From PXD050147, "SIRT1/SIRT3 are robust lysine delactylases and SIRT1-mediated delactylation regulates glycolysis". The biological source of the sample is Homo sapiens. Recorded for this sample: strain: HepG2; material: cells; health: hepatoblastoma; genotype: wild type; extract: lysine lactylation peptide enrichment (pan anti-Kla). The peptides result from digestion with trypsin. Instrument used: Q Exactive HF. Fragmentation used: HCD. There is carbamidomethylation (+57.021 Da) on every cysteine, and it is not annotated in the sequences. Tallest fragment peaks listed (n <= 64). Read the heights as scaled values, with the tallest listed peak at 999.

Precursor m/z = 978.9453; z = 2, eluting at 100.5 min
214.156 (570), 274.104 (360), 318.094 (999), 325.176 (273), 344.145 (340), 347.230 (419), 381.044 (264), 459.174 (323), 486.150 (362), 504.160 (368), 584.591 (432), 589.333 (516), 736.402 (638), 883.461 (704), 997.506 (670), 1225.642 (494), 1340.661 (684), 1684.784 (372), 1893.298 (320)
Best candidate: DASDDLDDLNFFNQK[Lactyl]K (85%) / DASDDLDDLNFFNQKK[Lactyl] (5%)
Too few site-determining ions to place the modification firmly.
PTMs: lactylation on K15
Error: +0.6 ppm
Bond coverage: 9 of 15
Source protein: Eukaryotic translation initiation factor 2 subunit 2 (EIF2S2, P20042)
Residues: 65-80
Observed mass: 1955.876 Da
Order not fixed by the main ion series: D1-S3, D8-L9, N13-Q14, K15-K16
Assigned peaks (first sequence):
318.094: int. SDD
883.461: y(6)
1340.661: y(10)
997.506: y(7)
736.402: y(5)
589.333: y(4)
1225.642: y(9)
347.230: y(2)
504.160: b(5)
486.150: b(5)-18
274.104: b(3)
344.145: int. DDL
459.174: int. DDLD